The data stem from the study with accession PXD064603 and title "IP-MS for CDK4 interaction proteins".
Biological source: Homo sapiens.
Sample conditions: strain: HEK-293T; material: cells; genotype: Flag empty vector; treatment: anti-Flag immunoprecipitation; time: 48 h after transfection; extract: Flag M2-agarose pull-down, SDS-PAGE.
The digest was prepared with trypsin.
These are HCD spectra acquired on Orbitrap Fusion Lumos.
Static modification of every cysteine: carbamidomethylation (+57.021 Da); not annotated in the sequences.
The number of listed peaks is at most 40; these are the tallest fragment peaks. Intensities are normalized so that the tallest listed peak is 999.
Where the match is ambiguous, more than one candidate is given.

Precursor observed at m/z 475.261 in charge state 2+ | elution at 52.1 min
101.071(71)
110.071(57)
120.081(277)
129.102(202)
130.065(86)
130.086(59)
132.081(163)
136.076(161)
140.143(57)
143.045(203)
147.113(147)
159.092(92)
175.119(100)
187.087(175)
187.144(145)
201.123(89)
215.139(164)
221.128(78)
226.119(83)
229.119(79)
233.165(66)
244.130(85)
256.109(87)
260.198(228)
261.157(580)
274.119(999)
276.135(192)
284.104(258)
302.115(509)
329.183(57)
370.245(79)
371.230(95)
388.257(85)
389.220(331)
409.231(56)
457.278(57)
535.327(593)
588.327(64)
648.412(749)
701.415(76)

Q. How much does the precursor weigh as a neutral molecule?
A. It comes to 948.507 Da, via (m/z − 1.00728) × 2.

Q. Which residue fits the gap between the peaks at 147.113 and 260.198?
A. With a residue mass of 113.084, leucine or isoleucine (L/I) matches the gap of 113.085.

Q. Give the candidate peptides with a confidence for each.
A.
#1 DWIFQLK [99%]

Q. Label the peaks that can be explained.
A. y1 = 147.113, y2 = 260.198, y3 = 388.257, y4 = 535.327, y5 = 648.412, b2 = 302.115, y1-H2O = 129.102, y1-NH3 = 130.086, y3-H2O = 370.245, y3-NH3 = 371.230, y6-NH3 2+ = 409.231, b2-H2O = 284.104, a2 = 274.119, FQ internal = 276.135, IFQ internal = 389.220, immonium Q = 101.071, immonium F = 120.081, immonium W = 159.092

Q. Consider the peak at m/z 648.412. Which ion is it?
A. At m/z 648.412: y5, corresponding to the last 5 residues (IFQLK), charge 1+.

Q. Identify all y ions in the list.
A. y1, y2, y3, y4 and y5.

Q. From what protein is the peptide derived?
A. Netrin receptor UNC5B (UNC5B, Q8IZJ1), residues 632 to 638.

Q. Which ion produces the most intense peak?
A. m/z 274.119 is labelled a2, which refers to the first 2 residues (DW), charge 1+, minus CO.